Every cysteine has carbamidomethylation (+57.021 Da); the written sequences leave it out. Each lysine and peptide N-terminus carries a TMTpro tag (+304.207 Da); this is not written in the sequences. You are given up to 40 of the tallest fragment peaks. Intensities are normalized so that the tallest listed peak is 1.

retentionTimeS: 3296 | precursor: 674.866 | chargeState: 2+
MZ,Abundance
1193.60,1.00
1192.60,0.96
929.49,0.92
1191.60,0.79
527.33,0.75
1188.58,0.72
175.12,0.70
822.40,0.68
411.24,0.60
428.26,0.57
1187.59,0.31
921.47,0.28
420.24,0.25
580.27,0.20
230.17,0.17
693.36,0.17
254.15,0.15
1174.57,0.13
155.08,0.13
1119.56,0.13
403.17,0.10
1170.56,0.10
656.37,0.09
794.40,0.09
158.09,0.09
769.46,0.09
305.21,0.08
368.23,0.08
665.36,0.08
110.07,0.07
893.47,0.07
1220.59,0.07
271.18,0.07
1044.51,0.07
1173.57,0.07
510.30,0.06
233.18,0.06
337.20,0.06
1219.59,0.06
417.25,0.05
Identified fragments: y1+ at 175.12 | y4+ at 428.26 | y5+ at 527.33 | y6+ at 656.37 | y7+ at 769.46 | y8+ at 929.49 | b1+ at 420.24 | b2+ at 580.27 | b3+ at 693.36 | b4+ at 822.40 | b5+ at 921.47 | y1-NH3+ at 158.09 | y4-NH3+ at 411.24 | y5-NH3+ at 510.30 | a3+ at 665.36 | a4+ at 794.40 | a5+ at 893.47 | internal PG at 155.08 | internal VPG at 254.15 | internal CIE at 403.17 | cleaved tag at 305.21
Candidate: DCIEVPGVR
Estimated probability: 99%
Runners-up: none in contention
Theoretical neutral mass: 1347.7141 Da
Matched intensity: 55%
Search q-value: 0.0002
Species: Homo sapiens

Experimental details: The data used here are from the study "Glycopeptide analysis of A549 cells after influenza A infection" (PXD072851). The peptides come from proteins digested with trypsin. The spectra were recorded with HCD fragmentation.